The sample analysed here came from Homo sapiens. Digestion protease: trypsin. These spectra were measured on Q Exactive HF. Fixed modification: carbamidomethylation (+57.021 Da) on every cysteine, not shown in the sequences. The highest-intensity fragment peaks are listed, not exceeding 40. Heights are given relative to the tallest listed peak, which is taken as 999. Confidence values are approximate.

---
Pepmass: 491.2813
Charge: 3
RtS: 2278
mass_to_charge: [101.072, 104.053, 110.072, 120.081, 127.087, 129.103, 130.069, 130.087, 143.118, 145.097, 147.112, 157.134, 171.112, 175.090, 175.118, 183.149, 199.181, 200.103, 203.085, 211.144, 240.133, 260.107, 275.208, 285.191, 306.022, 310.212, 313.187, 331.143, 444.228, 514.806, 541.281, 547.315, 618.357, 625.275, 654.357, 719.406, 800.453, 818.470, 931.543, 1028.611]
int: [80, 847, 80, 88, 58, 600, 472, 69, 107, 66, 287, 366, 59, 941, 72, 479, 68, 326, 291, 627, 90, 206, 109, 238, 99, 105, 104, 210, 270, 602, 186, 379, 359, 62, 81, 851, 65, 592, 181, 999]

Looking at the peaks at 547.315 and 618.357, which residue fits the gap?
The step is 71.042; alanine (A) has residue mass 71.037 and matches it.

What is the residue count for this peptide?
A total of 15 residues.

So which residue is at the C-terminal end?
The residue is lysine (K).

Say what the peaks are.
101.07,imm(Q)
104.05,imm(M)
129.10,y1-18
130.09,y1-17
147.11,y1
175.09,a2
183.15,internal IP-28
200.10,internal AGA
203.09,b2
211.14,internal IP
260.11,b3
275.21,y2
310.21,internal PLV
313.19,internal AGAI
331.14,b4
444.23,b5
514.81,y10^2+
541.28,b6
547.32,y5
618.36,y6
719.41,y7
818.47,y8
1028.61,y10

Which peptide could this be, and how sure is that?
MAGAIPLVTAGSQKK (confidence 99%)

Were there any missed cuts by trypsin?
It contains 1, located after K14.

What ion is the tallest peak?
It is y10 at m/z 1028.611: the last 10 residues (PLVTAGSQKK), charge 1+.